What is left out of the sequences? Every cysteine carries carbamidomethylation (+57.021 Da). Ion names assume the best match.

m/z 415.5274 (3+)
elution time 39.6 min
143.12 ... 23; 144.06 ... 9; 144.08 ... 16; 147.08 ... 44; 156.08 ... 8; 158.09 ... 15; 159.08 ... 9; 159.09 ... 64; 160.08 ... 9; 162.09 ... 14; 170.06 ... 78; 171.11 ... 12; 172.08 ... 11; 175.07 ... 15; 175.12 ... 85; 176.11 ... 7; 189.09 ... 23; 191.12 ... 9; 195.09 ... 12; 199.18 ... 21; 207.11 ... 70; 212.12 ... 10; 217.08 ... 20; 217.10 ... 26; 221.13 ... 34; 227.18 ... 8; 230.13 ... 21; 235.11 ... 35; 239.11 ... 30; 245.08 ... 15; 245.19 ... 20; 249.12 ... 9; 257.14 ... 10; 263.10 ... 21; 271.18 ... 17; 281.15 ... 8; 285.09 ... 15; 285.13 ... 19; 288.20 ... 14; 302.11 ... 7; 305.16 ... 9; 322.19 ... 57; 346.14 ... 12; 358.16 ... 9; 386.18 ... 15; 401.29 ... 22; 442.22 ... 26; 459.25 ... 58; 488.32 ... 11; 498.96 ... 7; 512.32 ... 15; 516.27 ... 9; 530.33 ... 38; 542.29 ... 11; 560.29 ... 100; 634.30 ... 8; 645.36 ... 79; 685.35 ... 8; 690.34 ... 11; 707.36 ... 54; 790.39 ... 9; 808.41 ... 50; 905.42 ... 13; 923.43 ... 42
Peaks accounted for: 147.08 is a2+; 158.09 is y1-NH3+; 175.07 is b2+; 175.12 is y1+; 230.13 is y3++; 305.16 is y2-NH3+; 322.19 is y2+; 386.18 is int FTH; 442.22 is y3-NH3+; 459.25 is y3+; 542.29 is y4-H2O+; 560.29 is y4+; 690.34 is y5-NH3+; 707.36 is y5+; 808.41 is y6+; 905.42 is y7-H2O+; 923.43 is y7+
Possible peptides: {"SSFDTFTHFR": "99%"}
Mods: none; Formula: C57H77N15O17; Calculated monoisotopic mass: 1243.5622 Da; Precursor error: -1.5 ppm; Matched intensity: 40%; Backbone bonds with an ion: 8 of 9; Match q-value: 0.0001; From protein: Aldehyde dehydrogenase (MMYC01_201476, A0A175VV00); Position in protein: 436-445; Precursor neutral mass: 1243.560 Da

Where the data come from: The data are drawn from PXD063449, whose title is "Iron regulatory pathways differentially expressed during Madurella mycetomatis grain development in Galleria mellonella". In terms of species, the sample is from Madurella mycetomatis. Recorded for this sample: strain: MM55; material: mycelia; treatment: iron limitation; time: 7 days; medium: iron-deplete yeast nitrogen base with glucose and glutamine, pH 6.5; extract: SDS lysate, FASP tryptic digest. Enzymatic digestion was performed using trypsin. Acquisition: HCD on Q Exactive.